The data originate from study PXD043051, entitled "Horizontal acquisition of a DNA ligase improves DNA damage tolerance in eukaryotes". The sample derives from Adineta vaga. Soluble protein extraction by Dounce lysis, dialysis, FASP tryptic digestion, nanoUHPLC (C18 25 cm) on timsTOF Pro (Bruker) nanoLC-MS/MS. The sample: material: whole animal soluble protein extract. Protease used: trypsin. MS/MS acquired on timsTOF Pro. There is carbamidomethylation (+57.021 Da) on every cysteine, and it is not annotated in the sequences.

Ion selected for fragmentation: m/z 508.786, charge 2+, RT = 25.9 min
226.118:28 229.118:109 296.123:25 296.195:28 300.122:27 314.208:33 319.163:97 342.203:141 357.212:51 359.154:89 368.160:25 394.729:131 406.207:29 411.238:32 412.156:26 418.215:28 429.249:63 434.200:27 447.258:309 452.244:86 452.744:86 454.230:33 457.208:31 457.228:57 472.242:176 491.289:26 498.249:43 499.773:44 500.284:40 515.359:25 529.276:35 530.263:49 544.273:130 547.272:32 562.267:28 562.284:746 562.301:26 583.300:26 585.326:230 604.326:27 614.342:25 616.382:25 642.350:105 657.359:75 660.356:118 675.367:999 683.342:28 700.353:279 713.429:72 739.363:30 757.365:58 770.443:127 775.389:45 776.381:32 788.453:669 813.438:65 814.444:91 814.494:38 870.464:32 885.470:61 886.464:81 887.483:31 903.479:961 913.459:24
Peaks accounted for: 319.16 -> y3, 447.26 -> y4, 562.28 -> y5, 675.37 -> y6, 788.45 -> y7, 394.73 -> y7(2+), 903.48 -> y8, 452.24 -> y8(2+), 229.12 -> b2, 342.20 -> b3, 813.44 -> b7, 870.46 -> b8, 429.25 -> y4-H2O, 544.27 -> y5-H2O, 657.36 -> y6-H2O, 770.44 -> y7-H2O, 885.47 -> y8-H2O, 314.21 -> a3, 357.21 -> LDK internal, 457.23 -> DLLD internal, 472.24 -> LDKD internal, 452.74 -> y8(2+)+i
Top candidate: IDLLDKDGK
Probability: 99%
Calculated mass: 1015.5550 Da
Explained intensity: 71%
Bond coverage: 8 of 8
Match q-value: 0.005